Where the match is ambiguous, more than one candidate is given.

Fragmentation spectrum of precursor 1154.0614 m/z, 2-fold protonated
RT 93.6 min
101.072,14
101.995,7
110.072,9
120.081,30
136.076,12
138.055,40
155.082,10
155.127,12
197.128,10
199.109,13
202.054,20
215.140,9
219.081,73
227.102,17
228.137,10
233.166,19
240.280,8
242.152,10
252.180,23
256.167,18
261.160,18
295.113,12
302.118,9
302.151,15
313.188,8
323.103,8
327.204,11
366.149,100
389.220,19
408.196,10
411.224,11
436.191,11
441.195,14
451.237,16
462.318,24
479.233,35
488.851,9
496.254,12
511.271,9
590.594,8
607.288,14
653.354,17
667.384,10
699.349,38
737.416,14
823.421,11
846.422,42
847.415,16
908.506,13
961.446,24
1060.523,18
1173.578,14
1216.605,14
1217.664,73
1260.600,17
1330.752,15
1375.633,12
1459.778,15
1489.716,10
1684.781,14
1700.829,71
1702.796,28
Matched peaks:
155.13: y1 +K(+8)
511.27: y4 +NNQ
699.35: y6 +ST
846.42: y7 +F
961.45: y8 +D
1060.52: y9 +V
1700.83: y15
219.08: b2 +AM(ox)
366.15: b3 +F
479.23: b4 +L
607.29: b5 +Q
155.08: b2-CH4SO
302.15: b3-CH4SO
451.24: a4
233.17: internal FL-CO
242.15: internal LQ
261.16: internal FL
295.11: internal M(ox)F
389.22: internal FLQ
408.20: internal M(ox)FL
101.07: immonium Q
120.08: immonium F
Leading candidate: AM(ox)FLQPDLDSLVDFSTNNQK(+8)
Est. probability: 99%
Could also be: none found
Mods: oxidation on M2 and a heavy SILAC label on K20
Calculated monoisotopic mass: 2306.0980 Da
Error: +4.4 ppm
Matched intensity: 50%
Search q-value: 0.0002
Protein: Myb-binding protein 1A (MYBBP1A, Q9BQG0)
Species: Homo sapiens
Observed mass: 2306.108 Da
Residues whose order the peaks leave open: A1-M2, P6-L11, S15-T16, N17-Q19

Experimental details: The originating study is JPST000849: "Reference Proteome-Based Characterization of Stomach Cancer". Taxonomy: Homo sapiens. Protein cleavage by trypsin. Fragmentation by HCD; spectra measured on Q Exactive.